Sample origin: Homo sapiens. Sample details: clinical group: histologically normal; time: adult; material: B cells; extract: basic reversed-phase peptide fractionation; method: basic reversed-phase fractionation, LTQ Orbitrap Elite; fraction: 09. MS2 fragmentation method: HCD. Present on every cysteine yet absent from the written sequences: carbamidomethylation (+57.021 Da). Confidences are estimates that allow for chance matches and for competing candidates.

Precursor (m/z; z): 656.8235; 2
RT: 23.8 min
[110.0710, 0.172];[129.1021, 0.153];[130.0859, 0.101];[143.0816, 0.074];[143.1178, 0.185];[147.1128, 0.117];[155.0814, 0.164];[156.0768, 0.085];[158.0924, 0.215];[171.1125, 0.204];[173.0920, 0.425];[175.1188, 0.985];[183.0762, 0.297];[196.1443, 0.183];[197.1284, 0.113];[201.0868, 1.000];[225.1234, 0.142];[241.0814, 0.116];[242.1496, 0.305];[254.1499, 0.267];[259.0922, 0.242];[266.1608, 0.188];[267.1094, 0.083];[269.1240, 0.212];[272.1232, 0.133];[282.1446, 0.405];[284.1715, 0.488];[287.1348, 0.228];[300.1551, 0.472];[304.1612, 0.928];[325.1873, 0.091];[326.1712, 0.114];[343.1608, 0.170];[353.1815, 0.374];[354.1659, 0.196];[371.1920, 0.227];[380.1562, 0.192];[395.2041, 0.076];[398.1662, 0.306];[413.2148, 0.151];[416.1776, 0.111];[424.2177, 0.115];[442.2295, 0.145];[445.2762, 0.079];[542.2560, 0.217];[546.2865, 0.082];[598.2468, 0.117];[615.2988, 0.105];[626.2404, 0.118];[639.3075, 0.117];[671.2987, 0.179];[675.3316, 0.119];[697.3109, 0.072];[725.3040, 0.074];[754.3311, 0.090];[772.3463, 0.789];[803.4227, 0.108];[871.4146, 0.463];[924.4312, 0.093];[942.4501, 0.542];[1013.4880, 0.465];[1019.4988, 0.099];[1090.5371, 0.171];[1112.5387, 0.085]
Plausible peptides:
1) EAVAAVTEEEHK [high]
Mods: none
Formula: C55H89N15O22
Precursor error: +1.4 ppm
Bonds covered: 10 of 11
Taxon: Homo sapiens
Stretches of unproven order: E1-A2
Ions assigned: 110.0710: imm. H; 129.1021: y1-H2O; 130.0859: y1-NH3; 143.0816: internal AA; 143.1178: internal AV-CO; 147.1128: y1; 171.1125: internal AV; 173.0920: a2; 183.0762: b2-H2O; 201.0868: b2; 241.0814: internal EE-H2O; 242.1496: internal AVA; 259.0922: internal EE; 266.1608: y2-H2O; 267.1094: internal EH; 282.1446: b3-H2O; 284.1715: y2; 300.1551: b3; 353.1815: b4-H2O; 371.1920: b4; 395.2041: y3-H2O; 413.2148: y3; 424.2177: b5-H2O; 442.2295: b5; 542.2560: y4; 671.2987: y5; 754.3311: y6-H2O; 772.3463: y6; 871.4146: y7; 942.4501: y8; 1013.4880: y9